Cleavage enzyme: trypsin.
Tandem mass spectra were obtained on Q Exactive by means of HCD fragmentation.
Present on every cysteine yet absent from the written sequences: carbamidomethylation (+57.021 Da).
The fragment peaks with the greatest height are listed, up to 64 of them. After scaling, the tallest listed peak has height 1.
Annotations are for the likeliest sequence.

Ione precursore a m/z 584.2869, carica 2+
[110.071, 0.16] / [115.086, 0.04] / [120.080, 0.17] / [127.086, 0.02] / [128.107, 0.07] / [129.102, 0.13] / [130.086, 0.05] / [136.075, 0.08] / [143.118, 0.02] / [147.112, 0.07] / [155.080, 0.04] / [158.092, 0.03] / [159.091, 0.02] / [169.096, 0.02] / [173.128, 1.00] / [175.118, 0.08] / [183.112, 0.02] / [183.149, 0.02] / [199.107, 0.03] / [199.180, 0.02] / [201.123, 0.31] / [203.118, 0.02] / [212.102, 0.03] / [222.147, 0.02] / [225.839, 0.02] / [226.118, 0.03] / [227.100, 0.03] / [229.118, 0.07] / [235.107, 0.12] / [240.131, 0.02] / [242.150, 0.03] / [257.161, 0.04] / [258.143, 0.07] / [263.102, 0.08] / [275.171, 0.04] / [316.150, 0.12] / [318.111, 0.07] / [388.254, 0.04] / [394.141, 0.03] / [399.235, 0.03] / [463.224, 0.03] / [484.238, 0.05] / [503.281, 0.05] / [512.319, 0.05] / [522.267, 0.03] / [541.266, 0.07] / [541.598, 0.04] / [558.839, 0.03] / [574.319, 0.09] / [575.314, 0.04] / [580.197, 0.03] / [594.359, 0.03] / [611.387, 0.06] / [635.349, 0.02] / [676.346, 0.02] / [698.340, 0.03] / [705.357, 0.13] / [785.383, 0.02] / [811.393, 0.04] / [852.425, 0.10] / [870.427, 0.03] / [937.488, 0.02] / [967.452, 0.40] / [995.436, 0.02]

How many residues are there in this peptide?
Number of residues: 10.

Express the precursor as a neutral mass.
1166.559 Da, which is the difference m/z − 1.00728 multiplied by 2.

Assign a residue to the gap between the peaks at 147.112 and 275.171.
The match is glutamine (Q): gap 128.059, residue mass 128.059.

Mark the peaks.
120.08: immonium F | 129.10: y1-H2O | 130.09: y1-NH3 | 147.11: y1 | 173.13: a2 | 183.11: b2-H2O | 201.12: b2 | 229.12: int ID | 235.11: int DF-CO | 242.15: int LQ | 257.16: y2-H2O | 258.14: y2-NH3 | 263.10: int DF | 275.17: y2 | 316.15: b3 | 318.11: int MAD | 388.25: y3 | 394.14: int DFM | 463.22: b4 | 503.28: y4 | 574.32: y5 | 705.36: y6 | 852.43: y7 | 967.45: y8

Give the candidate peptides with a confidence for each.
- SIDFMADLQK [99%]

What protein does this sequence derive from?
Bromodomain-containing protein 7 (BRD7, Q9NPI1), residues 243 to 252.

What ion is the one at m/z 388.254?
The signal at m/z 388.254 corresponds to y3, namely the last 3 residues (LQK), charge 1+.

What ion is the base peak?
You are looking at a2 at m/z 173.128, which corresponds to the first 2 residues (SI), charge 1+, minus CO.